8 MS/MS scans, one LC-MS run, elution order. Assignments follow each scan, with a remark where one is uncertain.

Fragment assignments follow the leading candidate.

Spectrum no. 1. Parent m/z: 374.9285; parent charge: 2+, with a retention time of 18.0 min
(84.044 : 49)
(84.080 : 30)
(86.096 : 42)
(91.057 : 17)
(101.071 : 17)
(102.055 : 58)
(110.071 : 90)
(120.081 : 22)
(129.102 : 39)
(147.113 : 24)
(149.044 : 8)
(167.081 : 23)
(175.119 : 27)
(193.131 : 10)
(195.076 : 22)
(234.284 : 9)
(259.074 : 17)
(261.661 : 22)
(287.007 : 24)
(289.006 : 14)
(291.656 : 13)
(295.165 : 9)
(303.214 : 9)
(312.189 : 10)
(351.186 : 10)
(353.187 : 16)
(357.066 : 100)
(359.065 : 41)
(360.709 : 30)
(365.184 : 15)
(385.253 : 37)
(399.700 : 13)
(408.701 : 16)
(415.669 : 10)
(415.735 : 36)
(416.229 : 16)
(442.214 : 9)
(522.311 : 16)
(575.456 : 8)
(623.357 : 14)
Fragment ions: none made
Proposed peptide: unknown
Precursor neutral mass: 747.842 Da

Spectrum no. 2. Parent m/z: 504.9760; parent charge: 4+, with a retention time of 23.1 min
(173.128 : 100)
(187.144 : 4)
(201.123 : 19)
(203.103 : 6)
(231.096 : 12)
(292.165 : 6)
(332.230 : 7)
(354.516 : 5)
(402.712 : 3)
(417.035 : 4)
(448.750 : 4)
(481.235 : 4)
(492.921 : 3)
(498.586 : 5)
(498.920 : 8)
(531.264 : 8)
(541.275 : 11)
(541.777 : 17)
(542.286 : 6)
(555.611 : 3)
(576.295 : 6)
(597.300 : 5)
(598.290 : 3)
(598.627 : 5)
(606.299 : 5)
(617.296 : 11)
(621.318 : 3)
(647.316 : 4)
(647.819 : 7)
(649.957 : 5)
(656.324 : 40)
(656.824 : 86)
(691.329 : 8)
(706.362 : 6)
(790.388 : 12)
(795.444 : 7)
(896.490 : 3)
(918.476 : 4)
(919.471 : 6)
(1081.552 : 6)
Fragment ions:
576.295  b5-H2O
402.712  y7 2+
Proposed peptide: QLHQSC[Carbamidomethyl]QTDDGEDDLKK
Certainty: 55%
Other possibilities: anything else, 45%
Precursor neutral mass: 2015.875 Da

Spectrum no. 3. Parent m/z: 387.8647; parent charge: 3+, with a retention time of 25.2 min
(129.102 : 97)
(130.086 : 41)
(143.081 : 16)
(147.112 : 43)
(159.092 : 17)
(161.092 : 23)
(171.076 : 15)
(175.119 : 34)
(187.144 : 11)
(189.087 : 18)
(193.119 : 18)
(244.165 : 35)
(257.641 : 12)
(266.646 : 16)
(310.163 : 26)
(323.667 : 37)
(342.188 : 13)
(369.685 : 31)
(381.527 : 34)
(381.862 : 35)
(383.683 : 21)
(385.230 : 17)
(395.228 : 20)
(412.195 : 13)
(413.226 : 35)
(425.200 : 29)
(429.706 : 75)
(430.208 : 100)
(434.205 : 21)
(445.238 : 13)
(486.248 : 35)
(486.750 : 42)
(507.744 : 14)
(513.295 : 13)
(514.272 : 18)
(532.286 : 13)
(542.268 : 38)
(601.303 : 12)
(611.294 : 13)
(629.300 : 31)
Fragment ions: none made
Proposed peptide: no peptide assigned
Precursor neutral mass: 1160.572 Da

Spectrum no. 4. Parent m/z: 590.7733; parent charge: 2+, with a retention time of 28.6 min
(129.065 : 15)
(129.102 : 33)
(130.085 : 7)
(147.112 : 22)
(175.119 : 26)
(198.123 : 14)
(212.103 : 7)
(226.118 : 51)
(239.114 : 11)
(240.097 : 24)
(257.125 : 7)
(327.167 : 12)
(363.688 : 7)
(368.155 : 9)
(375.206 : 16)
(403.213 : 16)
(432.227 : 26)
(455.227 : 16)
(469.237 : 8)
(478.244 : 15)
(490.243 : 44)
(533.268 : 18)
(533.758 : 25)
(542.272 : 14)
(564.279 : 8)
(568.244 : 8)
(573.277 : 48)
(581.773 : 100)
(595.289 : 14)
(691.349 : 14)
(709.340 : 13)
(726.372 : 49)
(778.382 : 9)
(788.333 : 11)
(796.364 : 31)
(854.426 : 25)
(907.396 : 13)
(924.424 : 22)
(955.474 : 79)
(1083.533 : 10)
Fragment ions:
581.773  prec-H2O 2+
129.102  y1-H2O
240.097  b2-NH3
924.424  y7
147.112  y1
907.396  y7-NH3
239.114  b2-H2O
130.085  y1-NH3
257.125  b2
Proposed peptide: QQTC[Carbamidomethyl]LDC[Carbamidomethyl]KK
Certainty: 45%
Other possibilities: anything else, 55%
Precursor neutral mass: 1179.532 Da

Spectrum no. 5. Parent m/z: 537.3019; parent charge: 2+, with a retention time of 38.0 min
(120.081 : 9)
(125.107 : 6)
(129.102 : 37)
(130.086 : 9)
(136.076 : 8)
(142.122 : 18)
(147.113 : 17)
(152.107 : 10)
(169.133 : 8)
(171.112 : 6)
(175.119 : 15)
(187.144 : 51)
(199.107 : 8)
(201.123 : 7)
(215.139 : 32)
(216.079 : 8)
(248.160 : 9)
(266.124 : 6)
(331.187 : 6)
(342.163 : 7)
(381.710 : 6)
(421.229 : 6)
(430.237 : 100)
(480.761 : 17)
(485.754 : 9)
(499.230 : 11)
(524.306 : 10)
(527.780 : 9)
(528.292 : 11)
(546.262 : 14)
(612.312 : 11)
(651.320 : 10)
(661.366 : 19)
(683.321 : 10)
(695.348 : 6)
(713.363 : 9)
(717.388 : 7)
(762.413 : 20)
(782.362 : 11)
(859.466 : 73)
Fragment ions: none made
Proposed peptide: not identified
Precursor neutral mass: 1072.589 Da

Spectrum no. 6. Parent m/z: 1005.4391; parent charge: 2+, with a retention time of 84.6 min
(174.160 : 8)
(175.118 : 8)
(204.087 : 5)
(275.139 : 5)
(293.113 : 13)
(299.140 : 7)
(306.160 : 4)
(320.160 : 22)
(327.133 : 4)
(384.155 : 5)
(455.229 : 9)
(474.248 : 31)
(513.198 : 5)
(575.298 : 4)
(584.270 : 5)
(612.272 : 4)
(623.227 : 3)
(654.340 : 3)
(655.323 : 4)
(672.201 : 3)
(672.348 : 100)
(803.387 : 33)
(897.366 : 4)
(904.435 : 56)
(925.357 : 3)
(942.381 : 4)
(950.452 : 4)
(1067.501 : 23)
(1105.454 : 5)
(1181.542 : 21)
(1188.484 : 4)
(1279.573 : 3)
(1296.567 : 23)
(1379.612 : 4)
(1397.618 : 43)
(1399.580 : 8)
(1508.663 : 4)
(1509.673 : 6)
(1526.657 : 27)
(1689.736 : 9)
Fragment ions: none made
Proposed peptide: not identified
Precursor neutral mass: 2008.864 Da

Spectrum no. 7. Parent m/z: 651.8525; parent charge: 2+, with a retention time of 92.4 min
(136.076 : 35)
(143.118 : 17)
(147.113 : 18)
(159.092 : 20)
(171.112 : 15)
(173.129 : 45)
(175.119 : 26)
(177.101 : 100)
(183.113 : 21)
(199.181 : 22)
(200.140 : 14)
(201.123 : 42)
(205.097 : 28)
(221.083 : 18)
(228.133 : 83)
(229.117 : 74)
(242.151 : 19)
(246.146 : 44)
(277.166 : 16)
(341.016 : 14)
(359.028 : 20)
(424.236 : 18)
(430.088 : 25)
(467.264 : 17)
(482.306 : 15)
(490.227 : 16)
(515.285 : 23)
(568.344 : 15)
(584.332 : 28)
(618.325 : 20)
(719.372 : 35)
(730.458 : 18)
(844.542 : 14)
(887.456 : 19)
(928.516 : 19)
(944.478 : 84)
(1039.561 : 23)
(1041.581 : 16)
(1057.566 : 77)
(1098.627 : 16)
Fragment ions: none made
Proposed peptide: unknown
Precursor neutral mass: 1301.690 Da

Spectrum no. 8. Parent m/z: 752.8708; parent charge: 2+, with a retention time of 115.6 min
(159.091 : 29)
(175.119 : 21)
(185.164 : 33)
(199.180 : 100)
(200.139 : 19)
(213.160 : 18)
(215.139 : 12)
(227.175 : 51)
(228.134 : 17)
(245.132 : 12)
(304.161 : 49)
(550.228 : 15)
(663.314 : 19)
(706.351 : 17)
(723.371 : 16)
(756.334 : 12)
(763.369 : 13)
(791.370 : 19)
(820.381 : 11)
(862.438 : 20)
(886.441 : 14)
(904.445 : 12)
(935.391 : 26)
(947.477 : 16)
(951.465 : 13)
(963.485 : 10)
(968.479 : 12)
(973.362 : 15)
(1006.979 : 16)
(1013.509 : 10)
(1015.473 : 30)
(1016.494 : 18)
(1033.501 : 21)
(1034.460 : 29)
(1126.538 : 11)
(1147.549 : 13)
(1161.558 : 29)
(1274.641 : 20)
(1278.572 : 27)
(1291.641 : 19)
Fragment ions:
199.180  a2
227.175  b2
1034.460  y8
1278.572  y10
935.391  y7
175.119  y1
947.477  b8
1147.549  y9
Proposed peptide: LIMLVDDFYYGR
Certainty: 75%
Other possibilities: anything else, 25%
Precursor neutral mass: 1503.727 Da
Likely also present: LLEEFVNHIQELQIMDER [z=3] - y2 304.161, y4 550.228, y5 663.314, y6 791.370, y8 1033.501, y9 1161.558, y10 1274.641

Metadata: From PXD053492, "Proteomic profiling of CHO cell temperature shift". The sample comes from Cricetulus griseus. Conditions of this sample: strain: CHO-K1 (monoclonal antibody producing); material: cells; medium: SFM-II; treatment: 37 °C (no shift). The sample was digested using trypsin. The measurements used Orbitrap Eclipse as the mass spectrometer and HCD for fragmentation.